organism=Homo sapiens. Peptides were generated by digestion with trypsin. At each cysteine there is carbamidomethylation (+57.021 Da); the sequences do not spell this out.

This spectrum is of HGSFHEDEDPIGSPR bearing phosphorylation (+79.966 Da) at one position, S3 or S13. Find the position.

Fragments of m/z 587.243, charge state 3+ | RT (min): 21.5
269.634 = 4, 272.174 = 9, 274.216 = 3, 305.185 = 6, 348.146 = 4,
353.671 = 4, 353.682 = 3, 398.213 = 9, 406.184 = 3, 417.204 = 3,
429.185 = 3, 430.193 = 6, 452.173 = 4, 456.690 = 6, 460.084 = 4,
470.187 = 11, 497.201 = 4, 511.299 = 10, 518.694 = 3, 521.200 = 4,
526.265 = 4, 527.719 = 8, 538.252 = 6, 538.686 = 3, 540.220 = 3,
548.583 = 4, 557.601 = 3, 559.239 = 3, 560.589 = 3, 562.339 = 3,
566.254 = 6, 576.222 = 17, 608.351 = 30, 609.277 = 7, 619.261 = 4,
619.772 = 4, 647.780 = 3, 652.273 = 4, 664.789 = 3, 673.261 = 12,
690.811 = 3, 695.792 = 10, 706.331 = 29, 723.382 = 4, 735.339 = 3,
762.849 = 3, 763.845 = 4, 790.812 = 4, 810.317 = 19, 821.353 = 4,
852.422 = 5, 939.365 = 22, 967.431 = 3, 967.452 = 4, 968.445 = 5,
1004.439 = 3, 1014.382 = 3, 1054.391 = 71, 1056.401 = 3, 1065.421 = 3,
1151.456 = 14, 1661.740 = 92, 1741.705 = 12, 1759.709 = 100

Localization to S13 is in line with y6 at 706.331, b8 at 939.365 and b9 at 1054.391; localization to S3 is not. site: S13 | peptide: HGSFHEDEDPIGS[Phospho]PR.

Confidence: secure, 99%
Matched peaks: 272.174 -> y2, 348.146 -> b6^2+, 353.671 -> y6^2+, 398.213 -> y4-H3PO4, 429.185 -> b4, 470.187 -> b8^2+, 511.299 -> y5-H3PO4, 518.694 -> b9-H2O^2+, 538.252 -> a5, 566.254 -> b5, 576.222 -> b10^2+, 608.351 -> y6-H3PO4, 609.277 -> y5, 652.273 -> b12-H2O^2+, 690.811 -> y12-H3PO4^2+, 695.792 -> b13-H3PO4^2+, 706.331 -> y6, 723.382 -> y7-H3PO4, 762.849 -> y14-H3PO4^2+, 810.317 -> b7, 821.353 -> y7, 852.422 -> y8-H3PO4, 939.365 -> b8, 967.452 -> y9-H3PO4, 1054.391 -> b9, 1065.421 -> y9, 1151.456 -> b10, 1759.709 -> p